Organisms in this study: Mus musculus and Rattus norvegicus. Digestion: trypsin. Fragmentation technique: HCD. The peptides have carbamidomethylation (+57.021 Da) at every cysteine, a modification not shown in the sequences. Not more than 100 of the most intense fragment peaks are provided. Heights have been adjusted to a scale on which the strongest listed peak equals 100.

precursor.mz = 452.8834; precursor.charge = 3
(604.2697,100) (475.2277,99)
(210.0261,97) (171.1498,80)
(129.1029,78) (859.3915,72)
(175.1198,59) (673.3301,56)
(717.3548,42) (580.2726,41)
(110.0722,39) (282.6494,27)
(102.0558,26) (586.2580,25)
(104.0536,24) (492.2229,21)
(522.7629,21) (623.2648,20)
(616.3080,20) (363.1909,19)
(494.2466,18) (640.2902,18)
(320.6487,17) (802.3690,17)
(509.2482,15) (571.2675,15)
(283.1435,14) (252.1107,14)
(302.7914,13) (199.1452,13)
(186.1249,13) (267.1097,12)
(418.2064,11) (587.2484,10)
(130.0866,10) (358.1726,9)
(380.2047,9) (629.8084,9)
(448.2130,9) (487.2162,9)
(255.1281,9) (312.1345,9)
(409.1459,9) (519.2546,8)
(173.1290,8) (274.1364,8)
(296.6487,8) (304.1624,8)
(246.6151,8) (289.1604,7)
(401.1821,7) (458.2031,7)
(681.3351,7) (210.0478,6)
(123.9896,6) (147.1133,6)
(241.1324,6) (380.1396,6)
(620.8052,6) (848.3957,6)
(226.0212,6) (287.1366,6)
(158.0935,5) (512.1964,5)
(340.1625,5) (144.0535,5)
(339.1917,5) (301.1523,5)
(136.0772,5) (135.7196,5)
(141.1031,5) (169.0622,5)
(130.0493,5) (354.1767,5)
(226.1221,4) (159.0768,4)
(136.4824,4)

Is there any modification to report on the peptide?
No modification to report.

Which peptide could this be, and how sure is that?
KNHEMLEGNER 0.99

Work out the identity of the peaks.
102.0558 (Imm-E), 104.0536 (Imm-M), 110.0722 (Imm-H), 158.0935 (y1-NH3), 175.1198 (y1), 226.1221 (b2-NH3), 246.6151 (b4-NH3^2), 255.1281 (b4^2), 287.1366 (y2-NH3), 304.1624 (y2), 312.1345 (b5-NH3^2), 320.6487 (b5^2), 380.2047 (b3), 401.1821 (y3-NH3), 418.2064 (y3), 458.2031 (y4-NH3), 475.2277 (y4), 492.2229 (b4-NH3), 509.2482 (b4), 512.1964 (internal-NHEM), 586.2580 (y5-H2O), 587.2484 (y5-NH3), 604.2697 (y5), 623.2648 (b5-NH3), 640.2902 (b5), 717.3548 (y6), 848.3957 (y7)

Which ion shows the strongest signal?
The signal at m/z 604.2697 is annotated y5: the last 5 residues (EGNER), charge 1+.

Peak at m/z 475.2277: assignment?
For m/z 475.2277, the assignment is y4: the last 4 residues (GNER), charge 1+.

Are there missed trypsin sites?
Missed after K1; count 1.

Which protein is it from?
Glutamate receptor 2 (Gria2, P23819, Mus musculus), residues 431 to 441; it is shared, with other genes numbering 1.